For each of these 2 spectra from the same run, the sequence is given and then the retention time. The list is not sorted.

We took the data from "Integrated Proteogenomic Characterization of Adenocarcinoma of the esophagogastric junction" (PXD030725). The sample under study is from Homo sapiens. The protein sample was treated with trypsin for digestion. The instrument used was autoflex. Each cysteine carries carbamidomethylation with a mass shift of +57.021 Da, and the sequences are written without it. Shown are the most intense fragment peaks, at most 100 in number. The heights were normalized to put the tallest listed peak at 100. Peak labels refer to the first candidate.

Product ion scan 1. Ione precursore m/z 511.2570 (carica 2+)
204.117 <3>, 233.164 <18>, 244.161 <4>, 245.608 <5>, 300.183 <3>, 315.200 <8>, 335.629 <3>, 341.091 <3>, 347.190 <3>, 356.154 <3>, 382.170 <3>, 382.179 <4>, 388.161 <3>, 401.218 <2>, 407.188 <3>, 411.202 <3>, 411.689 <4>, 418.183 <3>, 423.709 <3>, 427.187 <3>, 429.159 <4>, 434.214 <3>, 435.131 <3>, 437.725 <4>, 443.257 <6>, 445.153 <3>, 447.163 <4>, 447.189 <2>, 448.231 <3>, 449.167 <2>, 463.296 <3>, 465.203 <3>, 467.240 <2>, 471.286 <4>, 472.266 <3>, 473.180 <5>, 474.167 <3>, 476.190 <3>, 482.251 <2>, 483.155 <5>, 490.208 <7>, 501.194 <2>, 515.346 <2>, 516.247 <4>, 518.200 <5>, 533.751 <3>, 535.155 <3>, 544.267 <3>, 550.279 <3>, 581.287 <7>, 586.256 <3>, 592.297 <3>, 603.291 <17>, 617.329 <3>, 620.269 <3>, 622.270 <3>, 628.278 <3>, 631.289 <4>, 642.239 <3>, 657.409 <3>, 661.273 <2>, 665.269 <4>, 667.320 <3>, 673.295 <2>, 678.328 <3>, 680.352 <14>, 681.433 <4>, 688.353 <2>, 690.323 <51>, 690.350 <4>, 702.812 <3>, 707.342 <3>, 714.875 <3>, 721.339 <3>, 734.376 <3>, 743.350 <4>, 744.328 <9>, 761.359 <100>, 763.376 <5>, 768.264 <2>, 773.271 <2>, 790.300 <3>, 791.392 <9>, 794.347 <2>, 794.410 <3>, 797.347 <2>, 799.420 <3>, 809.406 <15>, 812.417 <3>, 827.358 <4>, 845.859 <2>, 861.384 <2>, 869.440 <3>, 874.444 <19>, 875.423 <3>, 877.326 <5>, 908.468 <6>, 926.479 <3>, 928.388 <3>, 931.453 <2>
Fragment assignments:
y3 +APK 315.200
y4 +Q 443.257
y5 +C 603.291
y6 +S 690.323
y7 +A 761.359
y8 +L 874.444
y8++ 437.725
y6-NH3 673.295
y7-H2O 743.350
y7-NH3 744.328
b4-H2O 401.218
a2 233.164
internal ASCQ 447.163
Sequence: FLASCQAPK
Reliability: very high
Retention time: 36.6 min

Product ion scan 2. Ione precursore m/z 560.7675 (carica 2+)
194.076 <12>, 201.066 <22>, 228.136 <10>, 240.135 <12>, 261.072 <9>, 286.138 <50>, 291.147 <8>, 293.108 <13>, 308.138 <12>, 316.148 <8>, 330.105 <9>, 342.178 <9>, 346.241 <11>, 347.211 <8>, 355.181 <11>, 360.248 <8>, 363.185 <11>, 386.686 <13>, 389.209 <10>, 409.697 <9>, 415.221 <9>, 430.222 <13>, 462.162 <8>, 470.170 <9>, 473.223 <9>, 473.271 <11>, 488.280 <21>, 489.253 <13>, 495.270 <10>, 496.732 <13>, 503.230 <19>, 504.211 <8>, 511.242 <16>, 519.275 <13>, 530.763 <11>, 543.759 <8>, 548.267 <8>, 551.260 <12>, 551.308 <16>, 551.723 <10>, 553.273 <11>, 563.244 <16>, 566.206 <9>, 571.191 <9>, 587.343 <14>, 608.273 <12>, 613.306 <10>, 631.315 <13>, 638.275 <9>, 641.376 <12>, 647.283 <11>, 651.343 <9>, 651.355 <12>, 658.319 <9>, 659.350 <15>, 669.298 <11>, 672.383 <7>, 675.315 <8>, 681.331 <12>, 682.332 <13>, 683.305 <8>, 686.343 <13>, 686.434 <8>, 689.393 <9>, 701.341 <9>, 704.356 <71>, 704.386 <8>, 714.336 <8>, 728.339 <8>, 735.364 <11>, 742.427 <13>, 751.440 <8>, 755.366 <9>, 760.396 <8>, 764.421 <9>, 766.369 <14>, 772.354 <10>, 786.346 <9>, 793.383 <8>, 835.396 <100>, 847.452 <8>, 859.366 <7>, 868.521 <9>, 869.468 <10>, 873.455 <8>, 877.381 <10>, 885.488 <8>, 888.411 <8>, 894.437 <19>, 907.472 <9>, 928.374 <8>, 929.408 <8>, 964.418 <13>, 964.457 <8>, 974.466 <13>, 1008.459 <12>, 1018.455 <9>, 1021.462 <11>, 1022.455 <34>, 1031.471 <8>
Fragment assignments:
y3 +VDR 389.209
y4 +V 488.280
y6 +SE 704.356
y7 +M 835.396
y9 +GE 1021.462
y9++ 511.242
b3 +VGE 286.138
b5 +MS 504.211
y6-H2O 686.343
internal SEV 316.148
internal SEVV 415.221
Sequence: VGEMSEVVDR
Reliability: very high
Retention time: 23.8 min